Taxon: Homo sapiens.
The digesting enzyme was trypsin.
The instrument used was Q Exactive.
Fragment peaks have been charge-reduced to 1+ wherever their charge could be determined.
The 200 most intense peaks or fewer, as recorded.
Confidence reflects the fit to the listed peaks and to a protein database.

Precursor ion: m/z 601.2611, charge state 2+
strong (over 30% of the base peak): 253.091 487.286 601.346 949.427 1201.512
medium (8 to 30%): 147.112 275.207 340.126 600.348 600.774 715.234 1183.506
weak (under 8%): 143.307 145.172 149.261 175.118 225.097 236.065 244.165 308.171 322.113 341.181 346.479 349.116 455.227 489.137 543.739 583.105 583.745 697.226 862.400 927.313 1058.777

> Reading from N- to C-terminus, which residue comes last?
K (lysine).

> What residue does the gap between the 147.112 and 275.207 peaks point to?
The gap is 128.095, which matches lysine (K), residue mass 128.095.

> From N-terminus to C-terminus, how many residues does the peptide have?
Residues: 10.

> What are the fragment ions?
* 147.112 = y1
* 225.097 = a2
* 253.091 = b2
* 275.207 = y2
* 322.113 = b3-H2O
* 340.126 = b3
* 341.181 = int(PDK)
* 349.116 = b6-H2O++
* 487.286 = y4
* 543.739 = y9++
* 697.226 = b6-H2O
* 715.234 = b6
* 862.400 = y7
* 927.313 = b8
* 949.427 = y8
* 1201.512 = prec

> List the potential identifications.
#1 DHSMEDPDKK (99%)

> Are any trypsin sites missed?
After K9; 1 in total.

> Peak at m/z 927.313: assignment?
It is b8 at m/z 927.313: the first 8 residues (DHSMEDPD), charge 1+.

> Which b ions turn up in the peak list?
b2, b3, b6 and b8.